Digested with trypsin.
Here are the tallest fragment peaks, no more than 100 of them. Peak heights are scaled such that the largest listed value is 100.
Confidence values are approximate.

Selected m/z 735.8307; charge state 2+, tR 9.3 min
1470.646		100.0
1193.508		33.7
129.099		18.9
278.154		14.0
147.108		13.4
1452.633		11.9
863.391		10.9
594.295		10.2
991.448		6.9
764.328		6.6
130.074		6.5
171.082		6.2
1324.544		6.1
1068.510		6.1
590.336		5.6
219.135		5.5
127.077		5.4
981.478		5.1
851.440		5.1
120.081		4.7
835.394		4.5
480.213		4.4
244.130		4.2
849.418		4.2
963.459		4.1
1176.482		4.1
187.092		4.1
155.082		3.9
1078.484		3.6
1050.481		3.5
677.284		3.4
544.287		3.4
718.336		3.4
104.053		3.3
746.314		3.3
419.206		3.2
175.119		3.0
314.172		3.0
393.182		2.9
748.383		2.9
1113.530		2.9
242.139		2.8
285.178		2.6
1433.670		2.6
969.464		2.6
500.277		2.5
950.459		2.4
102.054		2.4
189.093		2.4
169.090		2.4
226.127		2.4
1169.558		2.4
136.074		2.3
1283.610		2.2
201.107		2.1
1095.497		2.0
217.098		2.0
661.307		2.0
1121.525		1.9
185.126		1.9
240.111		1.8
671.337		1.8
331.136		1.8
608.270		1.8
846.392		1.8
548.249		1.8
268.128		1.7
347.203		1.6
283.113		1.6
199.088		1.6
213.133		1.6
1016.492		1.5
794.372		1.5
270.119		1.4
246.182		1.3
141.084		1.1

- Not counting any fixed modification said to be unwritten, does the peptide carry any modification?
  None.

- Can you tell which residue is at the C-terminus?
  Lysine, i.e. K.

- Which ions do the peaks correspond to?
  - y2, 278.15
- y3, 393.18
- y4, 480.21
- y5, 608.27
- y7, 794.37
- b3, 419.21
- b4, 548.25
- b5, 677.28
- b6, 764.33
- b7, 863.39
- b8, 991.45
- b9, 1078.48
- b10, 1193.51
- b11, 1324.54
- b6-H2O, 746.31
- b10-NH3, 1176.48
- a7, 835.39
- a8, 963.46
- a9, 1050.48
- p, 1470.65
- imm(E), 102.05
- imm(M), 104.05
- imm(F), 120.08

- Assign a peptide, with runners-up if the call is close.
  RFDEESVQSDMK (99%)

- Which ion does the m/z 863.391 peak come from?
  m/z 863.391 = b7; the first 7 residues (RFDEESV), charge 1+.

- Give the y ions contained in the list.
  y2, y3, y4, y5 and y7.

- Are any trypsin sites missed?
  n = 1; after R1.